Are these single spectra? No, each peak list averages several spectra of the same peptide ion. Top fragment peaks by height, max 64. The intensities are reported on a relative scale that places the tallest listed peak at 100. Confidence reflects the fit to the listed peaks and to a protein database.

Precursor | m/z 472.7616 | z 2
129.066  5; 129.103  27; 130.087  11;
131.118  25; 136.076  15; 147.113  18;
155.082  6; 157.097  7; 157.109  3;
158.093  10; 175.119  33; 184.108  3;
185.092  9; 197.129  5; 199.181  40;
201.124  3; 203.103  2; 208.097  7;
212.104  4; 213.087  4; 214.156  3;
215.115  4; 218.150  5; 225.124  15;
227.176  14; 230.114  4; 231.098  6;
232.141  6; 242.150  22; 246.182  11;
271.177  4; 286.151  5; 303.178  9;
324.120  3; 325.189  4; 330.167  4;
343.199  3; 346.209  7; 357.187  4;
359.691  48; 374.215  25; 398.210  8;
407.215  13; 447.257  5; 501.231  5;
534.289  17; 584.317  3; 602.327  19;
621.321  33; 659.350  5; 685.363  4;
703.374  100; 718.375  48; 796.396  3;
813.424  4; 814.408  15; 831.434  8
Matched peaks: internal AG (129.066), y1-H2O (157.109), y1-NH3 (158.093), y1 (175.119), internal TE-CO (203.103), internal QT-H2O (212.104), internal TE-H2O (213.087), a2 (214.156), y2-NH3 (215.115), b2-NH3 (225.124), internal QT (230.114), internal TE (231.098), y2 (232.141), b2 (242.150), y3-NH3 (286.151), y3 (303.178), b3-H2O (325.189), internal TEV (330.167), b3 (343.199), y4-NH3 (357.187), y4 (374.215), y8-H2O^2 (407.215), y6-H2O (584.317), y6 (602.327), y7-H2O (685.363), y7 (703.374), y8-H2O (813.424), y8-NH3 (814.408), y8 (831.434)
Sequence: IQTEVAAGR [99%]
Modified residues: none
Chemical formula: C39H69N13O14
Monoisotopic mass: 943.5087 Da
Stretches of unproven order: E4-V5

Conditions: Sample from Escherichia coli. Fragmentation = HCD.